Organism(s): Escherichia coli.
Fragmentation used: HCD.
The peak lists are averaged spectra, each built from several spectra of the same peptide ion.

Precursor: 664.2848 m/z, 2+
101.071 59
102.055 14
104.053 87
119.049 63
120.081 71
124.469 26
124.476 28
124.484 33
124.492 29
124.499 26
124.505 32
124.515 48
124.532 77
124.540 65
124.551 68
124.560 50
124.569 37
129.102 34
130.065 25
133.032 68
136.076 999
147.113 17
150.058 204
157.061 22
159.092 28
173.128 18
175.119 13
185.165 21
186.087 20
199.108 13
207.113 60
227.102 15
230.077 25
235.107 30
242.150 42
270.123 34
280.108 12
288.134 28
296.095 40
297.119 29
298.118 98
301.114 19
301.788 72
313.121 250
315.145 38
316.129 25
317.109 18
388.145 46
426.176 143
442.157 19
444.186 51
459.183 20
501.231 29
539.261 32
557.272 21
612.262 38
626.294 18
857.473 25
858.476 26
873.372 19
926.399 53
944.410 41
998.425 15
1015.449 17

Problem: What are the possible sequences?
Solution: EWQLSDNAAYM - 99%

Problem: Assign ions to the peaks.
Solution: 150.058 y(1), 313.121 y(2), 316.129 b(2), 444.186 b(3), 557.272 b(4), 873.372 b(7), 944.410 b(8), 1015.449 b(9), 298.118 b(2)-H2O, 426.176 b(3)-H2O, 539.261 b(4)-H2O, 626.294 b(5)-H2O, 926.399 b(8)-H2O, 998.425 b(9)-NH3, 102.055 a(1), 288.134 a(2), 186.087 internal NA, 207.113 internal AY-CO, 230.077 internal DN, 235.107 internal AY, 242.150 internal QL, 301.114 internal DNA, 315.145 internal WQ, 317.109 internal SDN, 388.145 internal SDNA, 101.071 immonium Q, 104.053 immonium M, 136.076 immonium Y, 159.092 immonium W

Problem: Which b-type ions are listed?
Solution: b2, b3, b4, b7, b8 and b9.